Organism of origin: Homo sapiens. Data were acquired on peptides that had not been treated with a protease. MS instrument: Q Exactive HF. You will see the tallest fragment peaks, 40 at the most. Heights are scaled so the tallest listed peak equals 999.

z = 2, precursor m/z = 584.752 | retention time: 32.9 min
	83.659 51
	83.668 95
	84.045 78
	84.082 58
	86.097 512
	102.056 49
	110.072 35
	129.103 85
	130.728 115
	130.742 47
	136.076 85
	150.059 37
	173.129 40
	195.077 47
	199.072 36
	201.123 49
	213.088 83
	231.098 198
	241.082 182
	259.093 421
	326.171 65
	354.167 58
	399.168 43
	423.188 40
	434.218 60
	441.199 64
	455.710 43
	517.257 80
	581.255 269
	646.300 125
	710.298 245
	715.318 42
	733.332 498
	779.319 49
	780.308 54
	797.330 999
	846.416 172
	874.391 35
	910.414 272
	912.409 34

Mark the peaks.
y1 +M = 150.059; y3 +RQ = 434.218; y4 +M[Oxidation] = 581.255; y5 +E = 710.298; y6 +S = 797.330; y6^2 = 399.168; y7 +I = 910.414; y7^2 = 455.710; b2 +EE = 259.093; y4-CH4SO = 517.257; y5-CH4SO = 646.300; y6-CH4SO = 733.332; y6-H2O = 779.319; y6-NH3 = 780.308; y7-CH4SO = 846.416; b2-H2O = 241.082; b3-H2O = 354.167; b4-H2O = 441.199; a1 = 102.056; a2 = 231.098; internal IS-CO = 173.129; internal IS = 201.123; imm E-H2O = 84.045; imm L/I = 86.097

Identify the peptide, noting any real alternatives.
EEISEM[Oxidation]RQM, probability 0.99

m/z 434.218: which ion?
At m/z 434.218 the ion is y3, which denotes the last 3 residues (RQM), charge 1+.

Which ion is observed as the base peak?
At m/z 797.330: y6, corresponding to the last 6 residues (SEMRQM), charge 1+.

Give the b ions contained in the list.
b2.

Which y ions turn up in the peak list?
y1, y3, y4, y5, y6 and y7.